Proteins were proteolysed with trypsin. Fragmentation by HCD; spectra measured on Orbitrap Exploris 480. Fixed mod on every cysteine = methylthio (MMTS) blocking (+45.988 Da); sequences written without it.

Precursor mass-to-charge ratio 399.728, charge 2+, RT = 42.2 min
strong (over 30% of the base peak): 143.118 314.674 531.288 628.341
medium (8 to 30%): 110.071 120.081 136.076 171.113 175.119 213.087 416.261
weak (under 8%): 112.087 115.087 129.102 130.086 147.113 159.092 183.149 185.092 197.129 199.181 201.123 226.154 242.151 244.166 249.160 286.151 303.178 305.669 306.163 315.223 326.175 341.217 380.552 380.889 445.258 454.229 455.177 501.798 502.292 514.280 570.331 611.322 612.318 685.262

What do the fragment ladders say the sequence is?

The precursor is at m/z 399.728, its charge is 2+, and its neutral mass is 797.441 Da.

y-ion series, C-terminus onward, starting at 19.018 (water plus a proton):
y1 175.119: +156.101 = R
y2 303.178: +128.059 = Q
y3 416.261: +113.083 = L/I
y4 531.288: +115.027 = D
y5 628.341: +97.053 = P
From: last y ion; to: whole peptide (MH+); difference: 170.11 = a gap that fits A + V, or G + L/I (order open)

Putting the steps together: [170.11 Da]PDLQR. This is not a full sequence. I and L are not distinguished.

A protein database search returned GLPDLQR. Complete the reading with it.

170.11: GL, 170.106 by calculation
Peptide mass: 797.440 Da (calculated).

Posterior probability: 98%
Peaks accounted for: y1 175.119; y2 303.178; y3 416.261; y4 531.288; y5 628.341; y5 2+ 314.674; b2 171.113; y2-NH3 286.151; y5-H2O 2+ 305.669; y5-NH3 2+ 306.163; a2 143.118; int(PD-CO) 185.092; int(PD) 213.087; int(LQ) 242.151; int(PDLQ) 454.229; immonium R-NH3 112.087